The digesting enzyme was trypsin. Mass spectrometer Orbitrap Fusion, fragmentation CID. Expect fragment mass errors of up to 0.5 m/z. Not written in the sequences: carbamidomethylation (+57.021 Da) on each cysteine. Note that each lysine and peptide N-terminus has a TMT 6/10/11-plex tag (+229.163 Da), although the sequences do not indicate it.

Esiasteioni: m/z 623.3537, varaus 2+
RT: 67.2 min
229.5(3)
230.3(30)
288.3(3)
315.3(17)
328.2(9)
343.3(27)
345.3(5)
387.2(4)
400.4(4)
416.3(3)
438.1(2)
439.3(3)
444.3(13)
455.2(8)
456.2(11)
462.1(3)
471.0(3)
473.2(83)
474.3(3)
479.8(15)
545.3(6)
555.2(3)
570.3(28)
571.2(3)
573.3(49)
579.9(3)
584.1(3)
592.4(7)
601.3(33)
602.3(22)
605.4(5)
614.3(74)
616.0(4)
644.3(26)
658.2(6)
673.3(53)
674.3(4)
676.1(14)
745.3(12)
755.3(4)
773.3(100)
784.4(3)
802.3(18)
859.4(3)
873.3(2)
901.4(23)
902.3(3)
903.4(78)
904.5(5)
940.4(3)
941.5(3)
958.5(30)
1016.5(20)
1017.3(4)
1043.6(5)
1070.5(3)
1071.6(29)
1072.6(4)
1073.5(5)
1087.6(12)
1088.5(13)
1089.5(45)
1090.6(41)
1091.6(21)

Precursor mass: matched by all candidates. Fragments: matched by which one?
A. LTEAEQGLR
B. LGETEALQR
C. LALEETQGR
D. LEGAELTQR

Pick A, LTEAEQGLR.

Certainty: 0.99
Interpreted peaks: 288.3 -> y2, 345.3 -> y3, 473.2 -> y4, 602.3 -> y5, 673.3 -> y6, 802.3 -> y7, 903.4 -> y8, 343.3 -> b1, 444.3 -> b2, 573.3 -> b3, 644.3 -> b4, 773.3 -> b5, 901.4 -> b6, 958.5 -> b7, 1071.6 -> b8, 455.2 -> y4-H2O, 456.2 -> y4-NH3, 784.4 -> y7-H2O, 940.4 -> b7-H2O, 941.5 -> b7-NH3, 315.3 -> a1, 416.3 -> a2, 545.3 -> a3, 1043.6 -> a8, 328.2 -> y3-NH3 or y6-H2O++, 614.3 -> precursor-H2O++, 474.3 -> y4 M+1, 674.3 -> y6 M+1, 902.3 -> b6 M+1, 904.5 -> y8 M+1, 1072.6 -> b8 M+1